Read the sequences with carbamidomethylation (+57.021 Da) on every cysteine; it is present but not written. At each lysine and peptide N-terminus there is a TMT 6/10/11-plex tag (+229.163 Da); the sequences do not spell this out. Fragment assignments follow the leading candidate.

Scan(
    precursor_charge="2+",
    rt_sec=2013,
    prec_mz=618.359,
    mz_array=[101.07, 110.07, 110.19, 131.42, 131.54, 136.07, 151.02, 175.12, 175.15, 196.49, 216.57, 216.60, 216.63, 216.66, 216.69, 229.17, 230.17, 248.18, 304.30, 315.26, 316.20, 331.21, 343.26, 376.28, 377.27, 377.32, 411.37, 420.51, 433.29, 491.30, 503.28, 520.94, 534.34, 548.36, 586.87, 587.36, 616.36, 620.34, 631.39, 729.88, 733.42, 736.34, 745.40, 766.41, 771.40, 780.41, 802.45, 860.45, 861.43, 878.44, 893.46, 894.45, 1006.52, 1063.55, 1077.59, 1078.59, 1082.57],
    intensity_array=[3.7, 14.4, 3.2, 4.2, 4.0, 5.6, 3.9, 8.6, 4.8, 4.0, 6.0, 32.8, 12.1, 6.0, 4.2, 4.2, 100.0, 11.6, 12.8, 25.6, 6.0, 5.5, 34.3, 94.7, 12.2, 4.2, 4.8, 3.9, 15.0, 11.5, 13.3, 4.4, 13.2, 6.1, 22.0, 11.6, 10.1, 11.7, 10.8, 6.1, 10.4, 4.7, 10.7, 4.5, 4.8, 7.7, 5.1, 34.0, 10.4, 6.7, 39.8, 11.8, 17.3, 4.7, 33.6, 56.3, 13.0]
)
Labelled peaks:
ion	m/z
y1 +K	376.28
y2 +D	491.30
y3 +E	620.34
y4 +L	733.42
b3 +MAA	503.28
b4 +L	616.36
b5 +E	745.40
Sequence: MAALEDK (fairly confident)
PTMs: only the fixed ones
Elemental formula: C48[13C]8H96N10[15N]2O16S
Monoisotopic mass: 1234.6997 Da
Matched intensity: 19%
Bonds covered: 4 of 6
Residues the ladder does not order: M1-A3

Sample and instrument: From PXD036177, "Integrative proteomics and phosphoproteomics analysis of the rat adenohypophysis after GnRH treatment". The sample originates from Rattus norvegicus. Conditions of this sample: material: adenohypophysis; multiplexed conditions: negative control and GnRH (gonadorelin) treated. The enzyme used for digestion was trypsin. Instrument: Q Exactive HF, HCD.